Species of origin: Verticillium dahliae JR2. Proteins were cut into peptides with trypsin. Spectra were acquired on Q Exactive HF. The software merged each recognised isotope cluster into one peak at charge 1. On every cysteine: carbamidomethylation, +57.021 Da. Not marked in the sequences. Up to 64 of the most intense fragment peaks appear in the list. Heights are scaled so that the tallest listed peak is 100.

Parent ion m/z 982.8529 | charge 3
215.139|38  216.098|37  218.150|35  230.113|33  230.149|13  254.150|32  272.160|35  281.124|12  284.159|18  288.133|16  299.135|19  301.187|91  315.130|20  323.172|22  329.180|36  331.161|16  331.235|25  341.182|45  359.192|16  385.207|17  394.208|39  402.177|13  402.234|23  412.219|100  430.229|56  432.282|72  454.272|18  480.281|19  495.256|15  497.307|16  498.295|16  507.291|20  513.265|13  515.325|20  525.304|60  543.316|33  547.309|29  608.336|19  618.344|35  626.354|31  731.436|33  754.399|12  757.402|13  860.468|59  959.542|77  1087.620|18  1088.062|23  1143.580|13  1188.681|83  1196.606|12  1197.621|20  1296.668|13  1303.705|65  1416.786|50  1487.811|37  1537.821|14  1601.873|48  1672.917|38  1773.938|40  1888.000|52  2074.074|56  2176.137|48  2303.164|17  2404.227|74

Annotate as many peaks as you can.
ion	m/z
y2	218.150
y3	331.235
y4	432.282
y5	547.309
y6	618.344
y7	731.436
y8	860.468
y9	959.542
y9++	480.281
y10	1087.620
y11	1188.681
y12	1303.705
y13	1416.786
y14	1487.811
y15	1601.873
y16	1672.917
y17	1773.938
y18	1888.000
y19	2074.074
y20++	1088.062
y21	2303.164
y22	2404.227
b3	216.098
b4	329.180
b5	430.229
b6	543.316
y21-NH3++	1143.580
b5-H2O	412.219
b6-H2O	525.304
b7-H2O	626.354
b8-H2O	754.399
a4	301.187
a5	402.234
int LT	215.139
int TQ	230.113
int TK	230.149
int GLT-H2O	254.150
int GLT	272.160
int TW	288.133
int TQT	331.161
int SGLT	359.192
int TWN	402.177

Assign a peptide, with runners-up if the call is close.
1) ASGLTLTQTWNTANALDTKVELADTLAK - 99%

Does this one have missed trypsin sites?
1 missed, following K19.